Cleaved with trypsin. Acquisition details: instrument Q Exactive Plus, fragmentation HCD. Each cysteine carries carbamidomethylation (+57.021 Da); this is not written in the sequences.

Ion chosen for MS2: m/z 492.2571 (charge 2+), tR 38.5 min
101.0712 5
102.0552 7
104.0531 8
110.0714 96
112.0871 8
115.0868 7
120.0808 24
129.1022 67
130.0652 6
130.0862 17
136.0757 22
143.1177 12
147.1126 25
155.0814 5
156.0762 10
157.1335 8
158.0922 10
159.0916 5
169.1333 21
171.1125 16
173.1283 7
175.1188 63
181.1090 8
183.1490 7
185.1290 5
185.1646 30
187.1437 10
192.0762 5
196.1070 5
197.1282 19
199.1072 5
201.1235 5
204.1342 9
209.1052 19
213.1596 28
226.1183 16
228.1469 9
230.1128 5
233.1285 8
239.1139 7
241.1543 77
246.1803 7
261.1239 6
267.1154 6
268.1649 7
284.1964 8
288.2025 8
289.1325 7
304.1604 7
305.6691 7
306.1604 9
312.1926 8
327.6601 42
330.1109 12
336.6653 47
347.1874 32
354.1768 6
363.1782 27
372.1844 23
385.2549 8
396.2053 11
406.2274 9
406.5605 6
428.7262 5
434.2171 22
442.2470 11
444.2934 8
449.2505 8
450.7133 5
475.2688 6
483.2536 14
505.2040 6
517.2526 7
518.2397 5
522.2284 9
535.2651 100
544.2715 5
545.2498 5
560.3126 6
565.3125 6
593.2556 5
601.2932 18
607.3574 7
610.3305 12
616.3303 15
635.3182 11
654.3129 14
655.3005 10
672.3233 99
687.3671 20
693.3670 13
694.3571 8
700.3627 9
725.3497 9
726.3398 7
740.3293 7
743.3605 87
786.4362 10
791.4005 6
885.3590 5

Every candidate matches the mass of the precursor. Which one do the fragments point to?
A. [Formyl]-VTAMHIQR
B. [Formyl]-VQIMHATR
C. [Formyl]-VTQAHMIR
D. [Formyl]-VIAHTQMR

D. Matches among the b and y ions: 2 for A, 2 for B, 3 for C and 12 for D.

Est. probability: 90%
Assignments: [(175.12, "y1"), (306.16, "y2"), (434.22, "y3"), (535.27, "y4"), (672.32, "y5"), (336.67, "y5^2"), (743.36, "y6"), (372.18, "y6^2"), (428.73, "y7^2"), (241.15, "b2"), (312.19, "b3"), (449.25, "b4"), (158.09, "y1-NH3"), (289.13, "y2-NH3"), (517.25, "y4-H2O"), (518.24, "y4-NH3"), (654.31, "y5-H2O"), (655.30, "y5-NH3"), (327.66, "y5-H2O^2"), (725.35, "y6-H2O"), (726.34, "y6-NH3"), (363.18, "y6-H2O^2"), (213.16, "a2"), (284.20, "a3"), (483.25, "parent-H2O^2"), (157.13, "internal IA-CO"), (181.11, "internal AH-CO"), (185.13, "internal IA"), (209.11, "internal AH"), (230.11, "internal TQ"), (239.11, "internal HT"), (101.07, "immonium Q"), (104.05, "immonium M"), (110.07, "immonium H"), (112.09, "immonium R-NH3")]